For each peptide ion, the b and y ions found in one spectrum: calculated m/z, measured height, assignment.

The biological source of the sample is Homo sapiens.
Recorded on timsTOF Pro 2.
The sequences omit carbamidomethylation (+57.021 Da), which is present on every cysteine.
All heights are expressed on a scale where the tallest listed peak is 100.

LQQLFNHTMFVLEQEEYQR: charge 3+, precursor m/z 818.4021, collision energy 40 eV
233.624 16 y3++
242.150 15 b2
303.178 35 y2
370.208 27 b3
426.696 28 y6++
441.235 30 b7++
466.241 45 y3
483.293 24 b4
491.759 18 b8++
547.759 28 y8++
557.279 14 b9++
595.283 51 y4
597.293 20 y9++
630.361 14 b5
630.813 68 b10++
670.828 19 y10++
680.348 47 b11++
724.326 24 y5
736.890 24 b12++
744.404 2 b6
852.385 33 y6
855.401 20 y13++
881.463 28 b7
912.423 10 y14++
929.961 15 b15++
981.427 100 y7
982.510 12 b8
985.957 19 y15++
1042.499 16 y16++
1076.014 15 b17++
1094.511 32 y8
1106.528 15 y17++
1113.551 11 b9
1170.557 17 y18++
1193.580 27 y9
1260.619 10 b10
1340.648 23 y10
1359.688 19 b11
1471.689 5 y11
1472.772 9 b12

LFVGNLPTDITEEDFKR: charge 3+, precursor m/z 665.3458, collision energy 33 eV
261.160 17 b2
303.214 20 y2
360.228 23 b3
417.250 13 b4
450.282 15 y3
462.725 21 y7++
519.267 18 y8++
531.293 13 b5
565.309 21 y4
576.780 33 y9++
627.304 26 y10++
644.377 24 b6
675.830 30 y11++
694.352 9 y5
732.372 92 y12++
789.394 26 y13++
817.905 100 y14++
823.394 21 y6
867.439 32 y15++
924.442 13 y7
940.973 26 y16++
957.504 10 b9
1037.526 3 y8
1070.588 18 b10
1152.553 12 y9
1253.601 12 y10
1350.654 25 y11

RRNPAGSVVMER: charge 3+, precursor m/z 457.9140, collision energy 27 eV
370.202 43 b7++
435.202 21 y3
469.270 15 b9++
534.270 47 y4
534.790 59 b10++
599.311 47 b11++
633.339 46 y5
720.371 33 y6
777.392 100 y7
848.429 23 y8
945.482 30 y9

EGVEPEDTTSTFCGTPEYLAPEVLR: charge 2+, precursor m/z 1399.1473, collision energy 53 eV
415.182 70 b4
613.367 66 y5
641.278 82 b6
684.404 100 y6
756.305 63 b7
797.488 61 y7
1045.432 24 b10
1146.480 62 b11
1186.647 60 y10
1293.548 30 b12
1344.716 32 y12

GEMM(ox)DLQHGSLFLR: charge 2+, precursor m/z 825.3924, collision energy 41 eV
318.112 58 b3
435.271 47 y3
465.147 45 b4
548.355 27 y4
580.174 58 b5
635.388 49 y5
692.409 100 y6
693.258 34 b6
821.317 47 b7
829.468 85 y7
957.526 64 y8
958.376 41 b8
1015.397 35 b9
1070.611 38 y9
1185.637 23 y10
1215.513 29 b11
1332.673 23 y11
1475.666 34 b13

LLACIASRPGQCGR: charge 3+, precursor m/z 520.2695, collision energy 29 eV
298.213 37 b3
459.222 23 y8++
494.741 37 y9++
551.283 51 y10++
631.298 100 y11++
666.817 60 y12++
674.304 44 y6
723.359 38 y13++

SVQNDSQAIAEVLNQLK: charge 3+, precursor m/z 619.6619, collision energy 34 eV
388.255 23 y3
429.209 15 b4
502.298 24 y4
544.236 21 b5
615.382 100 y5
631.268 11 b6
714.451 23 y6
714.888 16 y13++
759.327 28 b7
830.364 45 b8
843.493 38 y7
914.531 25 y8
943.448 21 b9
1027.615 16 y9
1098.652 11 y10
1143.528 6 b11